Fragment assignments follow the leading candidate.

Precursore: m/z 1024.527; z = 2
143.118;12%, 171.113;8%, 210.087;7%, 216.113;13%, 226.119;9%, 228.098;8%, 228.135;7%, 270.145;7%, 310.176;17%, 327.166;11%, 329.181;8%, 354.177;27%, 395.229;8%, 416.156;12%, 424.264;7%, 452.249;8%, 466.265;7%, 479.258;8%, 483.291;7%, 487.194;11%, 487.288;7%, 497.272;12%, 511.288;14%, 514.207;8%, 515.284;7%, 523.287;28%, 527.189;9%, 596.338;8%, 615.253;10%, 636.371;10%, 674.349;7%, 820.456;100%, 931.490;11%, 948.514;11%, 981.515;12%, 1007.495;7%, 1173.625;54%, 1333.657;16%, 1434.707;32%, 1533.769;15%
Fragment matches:
  310.176 y(2)
  466.265 y(4)
  523.287 y(5)
  636.371 y(6)
  820.456 y(8)
  948.514 y(9)
  1173.625 y(11)
  1333.657 y(12)
  1434.707 y(13)
  1533.769 y(14)
  171.113 b(2)
  228.135 b(3)
  329.181 b(4)
  515.284 b(6)
  931.490 y(9)-NH3
  497.272 b(6)-H2O
  596.338 b(7)-H2O
  143.118 a(2)
  487.288 a(6)
  226.119 int. PQ
  354.177 int. PQQ
  487.194 int. TC(cam)PQ
  511.288 int. PSLGGV
  514.207 int. C(cam)PQQ
Likeliest peptide: GIGTSVVTC(cam)PQQPSLGGVYK
Conf.: confident, 99%
Lower-ranked matches: none in contention
Modifications: carbamidomethylation on C9 | Theoretical neutral mass: 2047.0408 Da | Bonds covered: 13 of 19

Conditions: Sample source (organism): Homo sapiens. Fragmentation: HCD.